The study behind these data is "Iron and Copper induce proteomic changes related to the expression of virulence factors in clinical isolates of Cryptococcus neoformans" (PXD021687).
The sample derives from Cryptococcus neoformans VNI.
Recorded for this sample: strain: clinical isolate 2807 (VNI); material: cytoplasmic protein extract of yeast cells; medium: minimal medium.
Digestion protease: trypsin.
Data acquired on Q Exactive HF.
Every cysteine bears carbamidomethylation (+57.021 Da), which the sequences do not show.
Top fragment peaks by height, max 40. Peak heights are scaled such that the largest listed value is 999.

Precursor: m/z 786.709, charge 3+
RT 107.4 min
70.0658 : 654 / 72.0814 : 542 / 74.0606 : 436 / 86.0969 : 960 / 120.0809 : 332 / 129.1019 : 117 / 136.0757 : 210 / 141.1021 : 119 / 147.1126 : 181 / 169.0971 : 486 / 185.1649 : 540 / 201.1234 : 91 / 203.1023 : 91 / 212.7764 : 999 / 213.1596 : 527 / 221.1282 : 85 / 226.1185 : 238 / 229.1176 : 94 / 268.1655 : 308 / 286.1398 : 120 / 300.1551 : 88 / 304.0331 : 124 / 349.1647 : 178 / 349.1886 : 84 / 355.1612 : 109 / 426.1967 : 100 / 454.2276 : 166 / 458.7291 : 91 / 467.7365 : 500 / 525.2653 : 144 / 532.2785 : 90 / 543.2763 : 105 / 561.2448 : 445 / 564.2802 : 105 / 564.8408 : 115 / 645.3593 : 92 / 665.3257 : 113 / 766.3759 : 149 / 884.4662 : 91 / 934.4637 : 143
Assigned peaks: y1 (147.11), y1++ (74.06), y3 (349.19), y5 (564.28), y6 (665.33), y7 (766.38), y9 (934.46), y9++ (467.74), b2 (213.16), b5 (532.28), b6 (645.36), y1-H2O (129.10), y2-NH3 (201.12), y9-H2O++ (458.73), a2 (185.16), internal PA-CO (141.10), internal PA (169.10), internal TT (203.10), internal VE (229.12), internal DGL (286.14), immonium P (70.07), immonium V (72.08), immonium L/I (86.10), immonium F (120.08), immonium Y (136.08)
Plausible peptides: {"VLFDGLVEYDDGTPATTSQMAK": "90%"}
Modified residues: none; Elemental formula: C103H160N24O37S; Backbone bonds with an ion: 9 of 21; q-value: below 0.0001; From protein: quinol--cytochrome-c reductase (CNAG_05909, J9VUE0); Residues: 234-255; Observed mass: 2357.105 Da; Residues whose order the peaks leave open: V1-L2, F3-G5, V7-T13, P14-A15, S18-Q19, M20-A21